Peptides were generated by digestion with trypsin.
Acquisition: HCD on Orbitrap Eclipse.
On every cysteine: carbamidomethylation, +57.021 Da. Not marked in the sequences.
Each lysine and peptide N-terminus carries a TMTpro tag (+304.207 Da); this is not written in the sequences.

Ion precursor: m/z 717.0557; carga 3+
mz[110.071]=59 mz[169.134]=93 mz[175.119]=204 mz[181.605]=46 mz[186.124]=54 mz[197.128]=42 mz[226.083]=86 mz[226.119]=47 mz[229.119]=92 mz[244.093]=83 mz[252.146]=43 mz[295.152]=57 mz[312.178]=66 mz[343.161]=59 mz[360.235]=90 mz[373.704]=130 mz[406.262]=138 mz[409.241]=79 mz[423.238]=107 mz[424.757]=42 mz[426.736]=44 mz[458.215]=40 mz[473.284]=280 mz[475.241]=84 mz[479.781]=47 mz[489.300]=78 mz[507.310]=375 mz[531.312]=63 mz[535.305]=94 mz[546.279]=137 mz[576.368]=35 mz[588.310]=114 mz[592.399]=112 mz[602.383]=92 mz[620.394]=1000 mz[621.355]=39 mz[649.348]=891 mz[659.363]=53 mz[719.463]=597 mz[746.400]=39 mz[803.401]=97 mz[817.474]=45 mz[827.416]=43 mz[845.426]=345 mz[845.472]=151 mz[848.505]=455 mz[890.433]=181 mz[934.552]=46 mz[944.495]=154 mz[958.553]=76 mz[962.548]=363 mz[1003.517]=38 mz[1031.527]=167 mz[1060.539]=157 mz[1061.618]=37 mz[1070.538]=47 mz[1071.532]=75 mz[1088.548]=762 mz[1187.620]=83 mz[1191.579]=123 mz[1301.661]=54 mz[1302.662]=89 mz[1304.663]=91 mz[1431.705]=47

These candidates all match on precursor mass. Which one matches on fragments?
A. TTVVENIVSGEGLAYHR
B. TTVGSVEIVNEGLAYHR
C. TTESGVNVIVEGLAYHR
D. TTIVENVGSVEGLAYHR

D. Series b and y, matched ions: 10 for A, 8 for B, 9 for C and 18 for D.

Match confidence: confident
Fragment annotation: Imm-H at 110.07, y_1 at 175.12, int. EN-H2O at 226.08, int. VE at 229.12, int. EN at 244.09, y_2-NH3 at 295.15, y_2 at 312.18, int. VEN at 343.16, b_1 at 406.26, y_3-NH3 at 458.22, y_3 at 475.24, b_2-H2O at 489.30, b_2 at 507.31, y_4 at 546.28, a_3 at 592.40, b_3-H2O at 602.38, b_3 at 620.39, y_5 at 659.36, b_4 at 719.46, y_7-H2O at 827.42, y_7 at 845.43, b_5 at 848.51, a_6 at 934.55, y_8 at 944.50, b_6 at 962.55, y_9 at 1031.53, b_7 at 1061.62, y_10-H2O at 1070.54, y_10-NH3 at 1071.53, y_10 at 1088.55, y_11 at 1187.62, y_12 at 1301.66